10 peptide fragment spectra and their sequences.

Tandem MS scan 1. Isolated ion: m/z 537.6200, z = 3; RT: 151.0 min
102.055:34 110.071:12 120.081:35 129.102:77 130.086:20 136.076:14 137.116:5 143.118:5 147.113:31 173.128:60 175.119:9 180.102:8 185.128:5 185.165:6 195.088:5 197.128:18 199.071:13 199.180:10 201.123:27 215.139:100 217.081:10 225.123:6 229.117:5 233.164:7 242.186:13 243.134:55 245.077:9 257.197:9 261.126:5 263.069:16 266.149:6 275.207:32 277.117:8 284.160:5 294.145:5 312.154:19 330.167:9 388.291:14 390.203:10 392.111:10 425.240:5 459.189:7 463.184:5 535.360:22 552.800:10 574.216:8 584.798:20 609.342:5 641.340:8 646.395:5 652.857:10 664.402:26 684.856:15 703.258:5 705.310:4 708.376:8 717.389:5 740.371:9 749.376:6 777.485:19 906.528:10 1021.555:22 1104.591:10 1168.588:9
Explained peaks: 147.11: y1, 275.21: y2, 388.29: y3, 535.36: y4, 664.40: y5, 777.49: y6, 906.53: y7, 1021.56: y8, 1168.59: y9, 584.80: y9++, 641.34: y10++, 684.86: y11++, 749.38: y12++, 243.13: b2, 330.17: b3, 705.31: b6, 129.10: y1-H2O, 130.09: y1-NH3, 257.20: y2-H2O, 646.40: y5-H2O, 1104.59: y9-CH4SO, 552.80: y9-CH4SO++, 609.34: y10-CH4SO++, 652.86: y11-CH4SO++, 740.37: y12-H2O++, 225.12: b2-H2O, 312.15: b3-H2O, 425.24: b4-H2O, 215.14: a2, 173.13: internal SL-CO, 199.07: internal ES-H2O, 201.12: internal SL, 217.08: internal ES, 242.19: internal LK, 245.08: internal DE, 261.13: internal LM(ox), 263.07: internal M(ox)D, 277.12: internal EF, 390.20: internal IEF, 392.11: internal M(ox)DE, 463.18: internal SLM(ox)D, 102.06: immonium E, 120.08: immonium F
Best match: IESLM(ox)DEIEFLKK, 0.90
Molecular formula: C72H119N15O24S
Species: Homo sapiens

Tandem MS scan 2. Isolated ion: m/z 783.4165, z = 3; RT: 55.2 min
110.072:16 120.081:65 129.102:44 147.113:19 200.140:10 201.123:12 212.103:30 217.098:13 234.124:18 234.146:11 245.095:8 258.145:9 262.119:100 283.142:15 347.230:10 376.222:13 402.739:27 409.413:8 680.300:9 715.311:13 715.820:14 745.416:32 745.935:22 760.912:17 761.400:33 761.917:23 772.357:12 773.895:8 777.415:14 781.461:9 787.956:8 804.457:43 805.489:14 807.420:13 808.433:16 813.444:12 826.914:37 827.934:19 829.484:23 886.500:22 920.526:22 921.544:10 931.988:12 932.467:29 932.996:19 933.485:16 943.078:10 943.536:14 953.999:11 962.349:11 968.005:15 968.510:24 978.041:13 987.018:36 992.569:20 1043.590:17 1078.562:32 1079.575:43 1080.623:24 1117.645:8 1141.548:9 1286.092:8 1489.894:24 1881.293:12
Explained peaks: 147.11: y1, 234.15: y2, 347.23: y3, 745.42: y13++, 886.50: y17++, 987.02: y19++, 262.12: b2, 129.10: y1-H2O, 245.10: b2-NH3, 234.12: a2, 777.42: prec-NH3+++, 212.10: internal GGP, 283.14: internal GGPA, 120.08: immonium F
Best match: FNISNGGPAPEAITDKIFQISK picked at isotope +1, 0.90
Molecular formula: C106H167N27O33
Species: Homo sapiens

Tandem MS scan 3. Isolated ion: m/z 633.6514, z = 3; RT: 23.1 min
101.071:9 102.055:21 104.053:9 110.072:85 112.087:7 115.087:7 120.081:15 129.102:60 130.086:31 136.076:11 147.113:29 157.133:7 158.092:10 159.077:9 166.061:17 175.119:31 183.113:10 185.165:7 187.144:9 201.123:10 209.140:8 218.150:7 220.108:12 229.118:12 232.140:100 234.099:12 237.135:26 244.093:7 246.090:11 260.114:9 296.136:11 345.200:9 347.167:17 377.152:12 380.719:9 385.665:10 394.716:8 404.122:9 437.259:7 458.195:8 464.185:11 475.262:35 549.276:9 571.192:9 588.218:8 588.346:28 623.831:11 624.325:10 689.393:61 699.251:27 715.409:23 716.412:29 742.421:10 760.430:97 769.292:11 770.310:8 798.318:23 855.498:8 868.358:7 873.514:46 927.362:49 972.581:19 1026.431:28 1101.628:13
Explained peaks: 175.12: y1, 232.14: y2, 347.17: y3, 475.26: y4, 588.35: y5, 689.39: y6, 345.20: y6++, 760.43: y7, 380.72: y7++, 873.51: y8, 437.26: y8++, 972.58: y9, 1101.63: y10, 159.08: b2, 296.14: b3, 571.19: b5, 699.25: b6, 798.32: b7, 927.36: b8, 464.19: b8++, 1026.43: b9, 158.09: y1-NH3, 742.42: y7-H2O, 855.50: y8-H2O, 201.12: internal VE-CO, 229.12: internal VE, 244.09: internal N(deam)Q, 404.12: internal C(cam)N(deam)Q, 101.07: immonium Q, 102.06: immonium E, 110.07: immonium H, 112.09: immonium R-NH3
Best match: GTHC(cam)N(deam)QVEVIATLKDGR, 0.95
Molecular formula: C78H131N25O28S
Species: Homo sapiens

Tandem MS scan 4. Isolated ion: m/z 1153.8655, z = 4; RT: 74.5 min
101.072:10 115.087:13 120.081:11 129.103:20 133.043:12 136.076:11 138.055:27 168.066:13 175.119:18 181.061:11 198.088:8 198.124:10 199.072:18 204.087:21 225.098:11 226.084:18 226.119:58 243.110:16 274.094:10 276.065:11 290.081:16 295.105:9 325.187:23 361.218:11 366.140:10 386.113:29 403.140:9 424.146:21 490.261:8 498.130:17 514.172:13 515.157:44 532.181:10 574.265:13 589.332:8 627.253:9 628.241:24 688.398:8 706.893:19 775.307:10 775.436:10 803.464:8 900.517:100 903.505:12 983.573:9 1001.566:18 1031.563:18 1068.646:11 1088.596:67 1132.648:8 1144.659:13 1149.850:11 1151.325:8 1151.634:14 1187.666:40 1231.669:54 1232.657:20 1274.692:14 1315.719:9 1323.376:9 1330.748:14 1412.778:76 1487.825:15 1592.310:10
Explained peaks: 175.12: y1, 361.22: y3, 490.26: y4, 589.33: y5, 803.46: y7, 900.52: y8, 1001.57: y9, 1088.60: y10, 1187.67: y11, 1315.72: y12, 1412.78: y13, 706.89: y13++, 243.11: b2, 403.14: b3, 532.18: b4, 225.10: b2-H2O, 226.08: b2-NH3, 386.11: b3-NH3, 514.17: b4-H2O, 515.16: b4-NH3, 627.25: b5-H2O, 628.24: b5-NH3, 775.31: b6-NH3, 1592.31: b26-NH3++, 101.07: a1, 198.12: internal PQ-CO, 226.12: internal PQ, 290.08: internal C(cam)E, 325.19: internal VPQ, 120.08: immonium F, 133.04: immonium C(cam), 136.08: immonium Y
Best match: QNC(cam)ELFEQLGEYKFQNALLVRYTKKVPQVSTPTLVEVSR, 0.90
Molecular formula: C207H331N55O62S
Species: Homo sapiens

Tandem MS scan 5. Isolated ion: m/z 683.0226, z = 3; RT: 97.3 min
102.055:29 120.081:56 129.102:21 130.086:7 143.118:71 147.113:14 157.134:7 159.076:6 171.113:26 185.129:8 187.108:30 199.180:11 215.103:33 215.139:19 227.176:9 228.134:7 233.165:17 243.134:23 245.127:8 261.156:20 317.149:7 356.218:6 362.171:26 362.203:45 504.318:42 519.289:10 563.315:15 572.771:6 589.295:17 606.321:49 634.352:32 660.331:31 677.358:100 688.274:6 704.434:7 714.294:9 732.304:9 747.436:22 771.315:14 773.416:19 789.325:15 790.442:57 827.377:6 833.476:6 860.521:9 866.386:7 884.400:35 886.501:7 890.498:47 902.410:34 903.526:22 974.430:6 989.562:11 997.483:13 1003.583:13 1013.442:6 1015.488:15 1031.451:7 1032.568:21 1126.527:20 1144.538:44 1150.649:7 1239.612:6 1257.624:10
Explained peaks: 147.11: y1, 261.16: y2, 362.20: y3, 519.29: y4, 606.32: y5, 677.36: y6, 790.44: y7, 903.53: y8, 1032.57: y9, 171.11: b2, 228.13: b3, 688.27: b7, 789.33: b8, 902.41: b9, 1015.49: b10, 1144.54: b11, 1257.62: b12, 129.10: y1-H2O, 130.09: y1-NH3, 589.30: y5-NH3, 660.33: y6-NH3, 773.42: y7-NH3, 886.50: y8-NH3, 771.32: b8-H2O, 884.40: b9-H2O, 997.48: b10-H2O, 1126.53: b11-H2O, 1239.61: b12-H2O, 143.12: a2, 157.13: internal LA-CO, 159.08: internal GT, 185.13: internal LA, 199.18: internal LI-CO, 215.14: internal TL, 227.18: internal LI, 243.13: internal IE, 356.22: internal LIE, 102.06: immonium E
Best match: GLGTDEDTLIEILASR(cit)TNK, 0.99
Molecular formula: C86H147N23O34
Species: Homo sapiens

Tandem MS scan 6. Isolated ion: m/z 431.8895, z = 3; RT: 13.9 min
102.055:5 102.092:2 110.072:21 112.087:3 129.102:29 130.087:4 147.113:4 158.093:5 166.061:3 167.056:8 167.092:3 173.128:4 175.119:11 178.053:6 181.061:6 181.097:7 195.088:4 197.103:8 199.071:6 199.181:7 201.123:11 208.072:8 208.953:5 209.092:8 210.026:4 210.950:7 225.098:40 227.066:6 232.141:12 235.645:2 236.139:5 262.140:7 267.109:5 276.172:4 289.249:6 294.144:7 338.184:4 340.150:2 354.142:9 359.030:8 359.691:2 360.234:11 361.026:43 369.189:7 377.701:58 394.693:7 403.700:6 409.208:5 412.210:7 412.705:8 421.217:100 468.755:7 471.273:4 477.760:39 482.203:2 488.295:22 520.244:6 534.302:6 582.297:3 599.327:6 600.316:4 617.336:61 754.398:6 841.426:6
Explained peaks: 175.12: y1, 232.14: y2, 360.23: y3, 488.30: y4, 617.34: y5, 754.40: y6, 377.70: y6++, 841.43: y7, 421.22: y7++, 477.76: y8++, 534.30: y9++, 227.07: b2, 340.15: b3, 158.09: y1-NH3, 471.27: y4-NH3, 236.14: y4-NH3++, 599.33: y5-H2O, 600.32: y5-NH3, 369.19: y6-NH3++, 412.21: y7-H2O++, 412.71: y7-NH3++, 468.76: y8-H2O++, 199.07: a2, 173.13: internal LS-CO, 197.10: internal SH-CO, 201.12: internal LS, 225.10: internal SH, 267.11: internal HE, 338.18: internal LSH, 354.14: internal SHE, 482.20: internal SHEQ, 102.06: immonium E, 110.07: immonium H, 112.09: immonium R-NH3
Best match: (pyro)-QDLLSHEQKGR, 0.99
Molecular formula: C54H88N18O19

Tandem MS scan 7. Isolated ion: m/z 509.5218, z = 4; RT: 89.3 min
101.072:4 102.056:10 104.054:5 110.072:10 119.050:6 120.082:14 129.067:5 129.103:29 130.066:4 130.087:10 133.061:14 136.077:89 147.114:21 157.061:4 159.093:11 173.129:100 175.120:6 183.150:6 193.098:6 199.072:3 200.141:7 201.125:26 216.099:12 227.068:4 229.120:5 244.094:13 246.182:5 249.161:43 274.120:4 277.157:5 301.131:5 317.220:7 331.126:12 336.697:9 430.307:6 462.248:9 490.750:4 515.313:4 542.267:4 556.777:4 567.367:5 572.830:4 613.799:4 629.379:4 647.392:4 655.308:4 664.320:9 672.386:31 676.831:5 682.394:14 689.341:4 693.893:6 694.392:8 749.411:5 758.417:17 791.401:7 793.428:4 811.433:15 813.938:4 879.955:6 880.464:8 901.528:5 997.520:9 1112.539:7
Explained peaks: 175.12: y1, 462.25: y3, 672.39: y5, 336.70: y5++, 901.53: y7, 515.31: y8++, 572.83: y9++, 629.38: y10++, 693.89: y11++, 758.42: y12++, 879.96: y14++, 277.16: b2, 749.41: y12-H2O++, 813.94: y13-NH3++, 249.16: a2, 101.07: immonium Q, 102.06: immonium E, 136.08: immonium Y, 159.09: immonium W, 694.39: y11++ iso1, 880.46: y14++ iso1
Best match: YIDQEELN(deam)KTKPIWTR, 0.99
Molecular formula: C92H143N23O29

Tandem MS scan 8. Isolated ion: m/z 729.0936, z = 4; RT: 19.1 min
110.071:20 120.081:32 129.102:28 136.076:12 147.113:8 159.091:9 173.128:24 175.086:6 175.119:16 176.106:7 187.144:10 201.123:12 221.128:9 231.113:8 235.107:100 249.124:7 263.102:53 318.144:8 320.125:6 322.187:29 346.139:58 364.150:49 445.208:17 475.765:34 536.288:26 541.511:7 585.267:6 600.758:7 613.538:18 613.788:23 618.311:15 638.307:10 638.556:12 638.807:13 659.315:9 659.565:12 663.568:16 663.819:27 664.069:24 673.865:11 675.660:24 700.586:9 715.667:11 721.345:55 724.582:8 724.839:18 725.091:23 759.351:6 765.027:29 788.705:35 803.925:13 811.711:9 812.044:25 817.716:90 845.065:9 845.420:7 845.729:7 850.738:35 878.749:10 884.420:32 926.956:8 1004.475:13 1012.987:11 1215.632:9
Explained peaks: 175.12: y1, 322.19: y2, 475.77: y7++, 803.93: y12++, 536.29: y12+++, 926.96: y14++, 618.31: y14+++, 1012.99: y16++, 675.66: y16+++, 721.35: y17+++, 765.03: y18+++, 788.71: y19+++, 817.72: y20+++, 850.74: y21+++, 638.31: y21++++, 884.42: y22+++, 663.57: y22++++, 263.10: b2, 364.15: b3, 1004.48: y16-NH3++, 346.14: b3-H2O, 445.21: b4-H2O, 235.11: a2, 724.58: prec-H2O++++, 724.84: prec-NH3++++, 173.13: internal TV-CO, 201.12: internal TV, 221.13: internal FT-CO, 231.11: internal FT-H2O, 249.12: internal FT, 110.07: immonium H, 120.08: immonium F, 638.56: y21++++ iso1, 638.81: y21++++ iso2, 663.82: y22++++ iso1, 664.07: y22++++ iso2, 725.09: prec-NH3++++ iso1
Best match: DFTVSAMHGDMDQKERDVIMREFR, 0.99
Molecular formula: C122H193N37O40S3
Species: Homo sapiens

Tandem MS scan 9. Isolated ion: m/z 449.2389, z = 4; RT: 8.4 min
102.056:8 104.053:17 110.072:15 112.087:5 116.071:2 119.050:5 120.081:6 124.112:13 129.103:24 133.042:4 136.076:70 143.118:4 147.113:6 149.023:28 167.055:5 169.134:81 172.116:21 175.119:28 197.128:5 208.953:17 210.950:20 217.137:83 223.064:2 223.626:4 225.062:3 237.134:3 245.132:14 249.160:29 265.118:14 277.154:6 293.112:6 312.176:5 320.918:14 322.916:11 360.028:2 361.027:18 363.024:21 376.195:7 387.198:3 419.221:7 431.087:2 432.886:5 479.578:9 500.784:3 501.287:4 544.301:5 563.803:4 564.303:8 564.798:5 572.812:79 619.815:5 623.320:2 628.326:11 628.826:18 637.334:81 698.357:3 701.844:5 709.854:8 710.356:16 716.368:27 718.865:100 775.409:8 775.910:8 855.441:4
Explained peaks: 175.12: y1, 376.20: y3, 716.37: y7, 500.78: y9++, 544.30: y10++, 572.81: y11++, 637.33: y12++, 718.87: y13++, 479.58: y13+++, 775.41: y14++, 245.13: b2, 698.36: y7-H2O, 855.44: y8-NH3, 563.80: y11-H2O++, 564.30: y11-NH3++, 628.33: y12-H2O++, 628.83: y12-NH3++, 709.85: y13-H2O++, 710.36: y13-NH3++, 623.32: b11-NH3++, 217.14: a2, 249.16: internal IY-CO, 265.12: internal YE-CO, 277.15: internal IY, 293.11: internal YE, 102.06: immonium E, 104.05: immonium M, 112.09: immonium R-NH3, 136.08: immonium Y, 775.91: y14++ iso1
Best match: LMIYEGSKRPSGVSNR, 0.99
Molecular formula: C76H128N24O24S
Species: Homo sapiens

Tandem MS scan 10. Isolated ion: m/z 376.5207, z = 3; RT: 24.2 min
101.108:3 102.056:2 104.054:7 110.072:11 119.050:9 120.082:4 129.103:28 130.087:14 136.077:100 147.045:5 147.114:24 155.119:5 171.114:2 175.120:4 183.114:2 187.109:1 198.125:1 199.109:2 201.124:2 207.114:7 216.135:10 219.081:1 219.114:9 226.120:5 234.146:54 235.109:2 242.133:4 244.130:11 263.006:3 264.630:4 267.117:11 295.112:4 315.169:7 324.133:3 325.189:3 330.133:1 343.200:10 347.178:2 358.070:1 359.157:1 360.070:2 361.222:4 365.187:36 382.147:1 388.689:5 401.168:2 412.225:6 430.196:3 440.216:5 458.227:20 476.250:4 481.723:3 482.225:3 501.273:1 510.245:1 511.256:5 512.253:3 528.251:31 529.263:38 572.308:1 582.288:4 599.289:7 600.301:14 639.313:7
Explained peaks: 147.11: y1, 234.15: y2, 365.19: y3, 528.25: y4, 264.63: y4++, 599.29: y5, 244.13: b2, 343.20: b3, 458.23: b4, 529.26: b5, 600.30: b6, 129.10: y1-H2O, 130.09: y1-NH3, 347.18: y3-H2O, 510.25: y4-H2O, 226.12: b2-H2O, 325.19: b3-H2O, 440.22: b4-H2O, 511.26: b5-H2O, 582.29: b6-H2O, 101.11: a1, 216.14: a2, 501.27: a5, 572.31: a6, 207.11: internal AY-CO, 219.08: internal MS, 235.11: internal AY, 267.12: internal YM-CO, 295.11: internal YM, 330.13: internal DVD, 382.15: internal YMS, 401.17: internal DVDA, 104.05: immonium M, 136.08: immonium Y
Best match: KDVDAAYMSK, 0.99
Molecular formula: C48H78N12O17S
Species: Homo sapiens

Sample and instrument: Sample source (organism): Homo sapiens. Digestion: trypsin. Method used for fragmentation: HCD.